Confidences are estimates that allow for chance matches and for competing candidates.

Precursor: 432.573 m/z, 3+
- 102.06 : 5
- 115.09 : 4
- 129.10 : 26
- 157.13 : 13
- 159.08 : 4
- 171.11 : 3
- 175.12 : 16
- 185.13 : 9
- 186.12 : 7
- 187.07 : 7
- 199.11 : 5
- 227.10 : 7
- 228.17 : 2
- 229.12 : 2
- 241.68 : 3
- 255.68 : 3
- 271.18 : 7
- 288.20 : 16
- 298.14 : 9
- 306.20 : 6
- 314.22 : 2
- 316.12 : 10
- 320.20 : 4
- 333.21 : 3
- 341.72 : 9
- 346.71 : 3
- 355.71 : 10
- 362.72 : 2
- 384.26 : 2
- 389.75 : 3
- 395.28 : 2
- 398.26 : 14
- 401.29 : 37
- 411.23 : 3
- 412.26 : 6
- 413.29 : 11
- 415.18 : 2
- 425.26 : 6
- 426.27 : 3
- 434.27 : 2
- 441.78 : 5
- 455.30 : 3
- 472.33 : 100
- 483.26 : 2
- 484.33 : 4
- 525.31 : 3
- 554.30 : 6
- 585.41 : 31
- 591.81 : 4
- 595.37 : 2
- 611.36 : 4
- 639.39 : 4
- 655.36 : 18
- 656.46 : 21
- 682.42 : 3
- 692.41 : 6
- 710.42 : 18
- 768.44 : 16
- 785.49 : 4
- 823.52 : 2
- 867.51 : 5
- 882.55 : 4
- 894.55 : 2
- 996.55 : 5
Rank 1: IGEEVLTEHIR
Certainty: near certain, 99%
Modifications: none
Formula: C56H94N16O19
Theoretical neutral mass: 1294.6881 Da
Intensity explained: 19%
Backbone bonds with an ion: 10 of 10
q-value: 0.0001
Protein: Uncharacterized protein (DEACI_2579, A0A8S0VXM3)
Taxon: Acididesulfobacillus acetoxydans
Residues whose order the peaks leave open: none
Fragment assignments:
- 102.06 : 5 = immonium E
- 115.09 : 4 = ?
- 129.10 : 26 = ?
- 157.13 : 13 = ?
- 159.08 : 4 = ?
- 171.11 : 3 = b2
- 175.12 : 16 = y1
- 185.13 : 9 = ?
- 186.12 : 7 = ?
- 187.07 : 7 = ?
- 199.11 : 5 = ?
- 227.10 : 7 = ?
- 228.17 : 2 = ?
- 229.12 : 2 = ?
- 241.68 : 3 = ?
- 255.68 : 3 = ?
- 271.18 : 7 = y2-NH3
- 288.20 : 16 = y2
- 298.14 : 9 = ?
- 306.20 : 6 = ?
- 314.22 : 2 = ?
- 316.12 : 10 = ?
- 320.20 : 4 = ?
- 333.21 : 3 = ?
- 341.72 : 9 = ?
- 346.71 : 3 = ?
- 355.71 : 10 = ?
- 362.72 : 2 = ?
- 384.26 : 2 = ?
- 389.75 : 3 = ?
- 395.28 : 2 = ?
- 398.26 : 14 = ?
- 401.29 : 37 = ?
- 411.23 : 3 = ?
- 412.26 : 6 = ?
- 413.29 : 11 = ?
- 415.18 : 2 = ?
- 425.26 : 6 = y3
- 426.27 : 3 = ?
- 434.27 : 2 = ?
- 441.78 : 5 = ?
- 455.30 : 3 = ?
- 472.33 : 100 = ?
- 483.26 : 2 = ?
- 484.33 : 4 = ?
- 525.31 : 3 = ?
- 554.30 : 6 = y4
- 585.41 : 31 = ?
- 591.81 : 4 = y10++
- 595.37 : 2 = ?
- 611.36 : 4 = ?
- 639.39 : 4 = ?
- 655.36 : 18 = y5
- 656.46 : 21 = ?
- 682.42 : 3 = ?
- 692.41 : 6 = ?
- 710.42 : 18 = ?
- 768.44 : 16 = y6
- 785.49 : 4 = ?
- 823.52 : 2 = ?
- 867.51 : 5 = y7
- 882.55 : 4 = ?
- 894.55 : 2 = ?
- 996.55 : 5 = y8
Another precursor seems to contribute: GKKVPEALAILR [z=3] - 186.12: b2, 314.22: b3, 401.29: y3, 413.29: b4, 472.33: y4, 585.41: y5, 639.39: b6, 710.42: b7, 785.49: y7, 882.55: y8, 894.55: b9

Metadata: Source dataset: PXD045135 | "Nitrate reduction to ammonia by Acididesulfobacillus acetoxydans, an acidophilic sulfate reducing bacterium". The sample comes from Acididesulfobacillus acetoxydans. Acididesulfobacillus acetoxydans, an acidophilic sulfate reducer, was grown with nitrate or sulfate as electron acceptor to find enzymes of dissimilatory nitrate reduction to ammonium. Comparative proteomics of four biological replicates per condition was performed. Conditions of this sample: strain: DSM 29876; material: cells; medium: anoxic basal medium with glycerol and yeast extract; time: mid-exponential phase; treatment: sulfate as electron acceptor (20 mM sulfate). enzyme=trypsin. The instrument in this experiment was Orbitrap Exploris 480; ions were fragmented by HCD.